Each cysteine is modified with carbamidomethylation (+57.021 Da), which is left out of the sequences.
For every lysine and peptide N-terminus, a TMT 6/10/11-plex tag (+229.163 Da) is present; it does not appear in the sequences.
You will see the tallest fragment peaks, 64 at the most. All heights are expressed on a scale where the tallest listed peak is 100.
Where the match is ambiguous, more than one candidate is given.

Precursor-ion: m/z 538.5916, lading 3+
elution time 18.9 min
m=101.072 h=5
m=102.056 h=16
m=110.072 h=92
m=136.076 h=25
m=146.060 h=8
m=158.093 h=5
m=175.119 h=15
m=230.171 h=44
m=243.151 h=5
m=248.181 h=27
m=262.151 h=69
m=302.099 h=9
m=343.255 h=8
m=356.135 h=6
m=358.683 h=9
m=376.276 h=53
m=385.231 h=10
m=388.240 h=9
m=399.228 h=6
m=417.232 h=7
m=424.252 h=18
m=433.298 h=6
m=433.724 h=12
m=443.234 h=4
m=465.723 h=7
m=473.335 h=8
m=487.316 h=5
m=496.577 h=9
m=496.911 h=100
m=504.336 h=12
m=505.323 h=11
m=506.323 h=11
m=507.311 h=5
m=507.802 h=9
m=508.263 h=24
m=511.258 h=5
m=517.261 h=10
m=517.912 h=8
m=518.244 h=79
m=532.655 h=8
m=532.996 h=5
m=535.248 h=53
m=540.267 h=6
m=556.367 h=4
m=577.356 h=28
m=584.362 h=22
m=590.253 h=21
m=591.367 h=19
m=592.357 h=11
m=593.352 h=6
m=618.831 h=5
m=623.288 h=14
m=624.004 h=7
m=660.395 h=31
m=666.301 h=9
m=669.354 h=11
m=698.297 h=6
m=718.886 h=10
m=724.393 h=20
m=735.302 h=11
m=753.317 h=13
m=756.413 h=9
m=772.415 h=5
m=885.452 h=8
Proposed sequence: IYAM(ox)HW(diox)GTDSR
Conf.: 90%
Next best: -
PTMs: oxidation on M4 and dioxidation on W6
Error: +1.4 ppm
Matched intensity: 40%
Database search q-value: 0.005
Observed mass: 1612.753 Da
Ions assigned: 110.072 -> imm. H, 136.076 -> imm. Y, 158.093 -> y1-NH3, 175.119 -> y1, 230.171 -> intact tag, 262.151 -> y2, 343.255 -> b1, 506.323 -> b2, 517.261 -> p-CH4SO^3, 535.248 -> y5, 540.267 -> b6^2, 577.356 -> b3, 660.395 -> b4-CH4SO, 724.393 -> b4, 735.302 -> y6-H2O, 753.317 -> y6

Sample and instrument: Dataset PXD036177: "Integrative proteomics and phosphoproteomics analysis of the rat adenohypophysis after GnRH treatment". Derived from Rattus norvegicus. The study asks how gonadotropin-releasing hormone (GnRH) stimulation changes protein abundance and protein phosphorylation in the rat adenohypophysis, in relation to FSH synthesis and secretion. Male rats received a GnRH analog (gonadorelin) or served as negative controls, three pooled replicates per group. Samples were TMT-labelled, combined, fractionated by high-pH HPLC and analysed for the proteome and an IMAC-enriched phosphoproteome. Recorded for this sample: material: adenohypophysis; multiplexed conditions: negative control and GnRH (gonadorelin) treated. Digestion protease: trypsin. The instrument in this experiment was Q Exactive HF; ions were fragmented by HCD.